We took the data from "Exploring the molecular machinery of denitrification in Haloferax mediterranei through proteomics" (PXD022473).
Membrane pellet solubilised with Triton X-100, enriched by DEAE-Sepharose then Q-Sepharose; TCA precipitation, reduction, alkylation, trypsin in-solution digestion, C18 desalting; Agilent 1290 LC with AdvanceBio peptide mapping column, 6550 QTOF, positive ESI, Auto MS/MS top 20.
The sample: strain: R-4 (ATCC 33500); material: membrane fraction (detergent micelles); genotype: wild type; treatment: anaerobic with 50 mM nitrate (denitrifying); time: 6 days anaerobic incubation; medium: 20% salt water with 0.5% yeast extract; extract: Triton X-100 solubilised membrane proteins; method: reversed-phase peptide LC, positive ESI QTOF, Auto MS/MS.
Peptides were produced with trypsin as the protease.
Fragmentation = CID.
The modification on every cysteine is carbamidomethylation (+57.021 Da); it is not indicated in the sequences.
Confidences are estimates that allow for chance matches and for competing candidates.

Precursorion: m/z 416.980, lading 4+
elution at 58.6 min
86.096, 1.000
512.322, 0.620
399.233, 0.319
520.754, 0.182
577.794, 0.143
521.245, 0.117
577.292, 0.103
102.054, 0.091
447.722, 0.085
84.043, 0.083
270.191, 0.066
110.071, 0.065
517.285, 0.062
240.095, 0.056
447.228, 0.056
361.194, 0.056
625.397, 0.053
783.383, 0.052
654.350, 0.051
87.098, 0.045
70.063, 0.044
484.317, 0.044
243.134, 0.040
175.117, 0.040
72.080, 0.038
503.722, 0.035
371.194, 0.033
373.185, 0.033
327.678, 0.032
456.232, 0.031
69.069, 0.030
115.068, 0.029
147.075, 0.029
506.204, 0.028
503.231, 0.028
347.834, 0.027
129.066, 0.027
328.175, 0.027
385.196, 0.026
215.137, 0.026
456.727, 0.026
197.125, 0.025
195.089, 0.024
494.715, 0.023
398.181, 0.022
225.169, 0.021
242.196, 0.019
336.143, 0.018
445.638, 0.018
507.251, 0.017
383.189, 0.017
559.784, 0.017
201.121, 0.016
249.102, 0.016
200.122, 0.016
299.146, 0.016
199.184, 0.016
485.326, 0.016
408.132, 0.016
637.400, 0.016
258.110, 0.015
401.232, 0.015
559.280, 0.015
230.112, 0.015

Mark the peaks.
175.117 is y1 +R, 361.194 is y2 +W, 517.285 is y4 +GV, 654.350 is y5 +H, 327.678 is y5^2+, 783.383 is y6 +E, 456.232 is y7^2+ +Q, 520.754 is y8^2+ +E, 577.292 is y9^2+ +L, 385.196 is y9^3+, 270.191 is b2 +RL, 399.233 is b3 +E, 200.122 is b3^2+, 512.322 is b4 +I, 625.397 is b5 +L, 383.189 is y6-H2O^2+, 447.228 is y7-H2O^2+, 447.722 is y7-NH3^2+, 242.196 is a2, 195.089 is internal-HG, 215.137 is internal-LE-CO, 230.112 is internal-EQ-CO, 243.134 is internal-LE, 258.110 is internal-EQ, 371.194 is internal-LEQ, 72.080 is Imm-V, 84.043 is Imm-E-H2O, 86.096 is Imm-L/I, 102.054 is Imm-E, 110.071 is Imm-H, 87.098 is Imm-L/I isotope, 577.794 is y9^2+ isotope

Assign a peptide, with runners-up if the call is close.
RLEILEQEHGVWR
Match probability: 99%

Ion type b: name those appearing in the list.
b2, b3, b4 and b5.

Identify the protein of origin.
Succinate dehydrogenase (sdhB, I3R8D6), residues 245 to 257.

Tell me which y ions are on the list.
y1, y2, y4, y5, y6, y7, y8 and y9.

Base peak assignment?
m/z 86.096 is Imm-L/I: the immonium ion of leucine or isoleucine.